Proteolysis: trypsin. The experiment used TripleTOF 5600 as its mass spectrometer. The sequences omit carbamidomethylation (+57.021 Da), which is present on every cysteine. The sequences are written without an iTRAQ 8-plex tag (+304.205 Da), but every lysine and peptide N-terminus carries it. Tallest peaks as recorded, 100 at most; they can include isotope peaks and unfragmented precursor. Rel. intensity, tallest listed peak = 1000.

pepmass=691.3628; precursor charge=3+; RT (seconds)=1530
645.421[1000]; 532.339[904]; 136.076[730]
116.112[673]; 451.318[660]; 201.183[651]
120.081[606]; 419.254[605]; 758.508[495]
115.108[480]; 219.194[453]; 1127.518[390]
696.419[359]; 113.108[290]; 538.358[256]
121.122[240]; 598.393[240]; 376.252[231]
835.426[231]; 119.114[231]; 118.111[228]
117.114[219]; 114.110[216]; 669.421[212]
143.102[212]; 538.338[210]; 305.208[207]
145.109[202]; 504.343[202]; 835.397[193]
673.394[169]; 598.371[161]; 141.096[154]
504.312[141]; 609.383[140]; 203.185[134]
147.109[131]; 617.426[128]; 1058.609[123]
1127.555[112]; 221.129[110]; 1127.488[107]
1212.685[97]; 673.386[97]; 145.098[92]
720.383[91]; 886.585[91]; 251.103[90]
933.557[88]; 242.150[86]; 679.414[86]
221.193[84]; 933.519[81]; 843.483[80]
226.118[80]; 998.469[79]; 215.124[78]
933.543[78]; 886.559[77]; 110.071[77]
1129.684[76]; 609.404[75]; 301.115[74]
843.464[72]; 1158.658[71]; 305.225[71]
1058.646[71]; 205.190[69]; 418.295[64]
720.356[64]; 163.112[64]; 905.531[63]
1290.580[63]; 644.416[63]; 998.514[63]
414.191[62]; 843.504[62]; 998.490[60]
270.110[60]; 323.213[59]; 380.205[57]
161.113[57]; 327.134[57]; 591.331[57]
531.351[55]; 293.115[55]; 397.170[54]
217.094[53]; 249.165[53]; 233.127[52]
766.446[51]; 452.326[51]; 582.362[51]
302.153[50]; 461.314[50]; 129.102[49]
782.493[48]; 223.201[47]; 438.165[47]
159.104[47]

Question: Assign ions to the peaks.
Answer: y1+ = 451.32, y2+ = 598.39, y3+ = 669.42, y4+ = 782.49, b1+ = 376.25, b2+ = 504.31, b3+ = 591.33, b4+ = 720.38, b5+ = 835.40, b6+ = 998.47, b7+ = 1127.52, b8+ = 1290.58, imm(Y) = 136.08, reporter ion = 113.11, reporter ion = 114.11, reporter ion = 115.11, reporter ion = 116.11, reporter ion = 117.11, reporter ion = 118.11, reporter ion = 119.11, reporter ion = 121.12, y1+ iso1 = 452.33

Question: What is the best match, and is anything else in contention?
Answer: AQSEN[+0.9840]YEYLAFK
Confidence in the match: 99%

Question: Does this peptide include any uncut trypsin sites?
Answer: No missed cleavages.

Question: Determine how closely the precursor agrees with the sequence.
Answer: A theoretical m/z of 691.3647 puts the error at -2.8 ppm.

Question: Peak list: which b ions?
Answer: b1, b2, b3, b4, b5, b6, b7 and b8.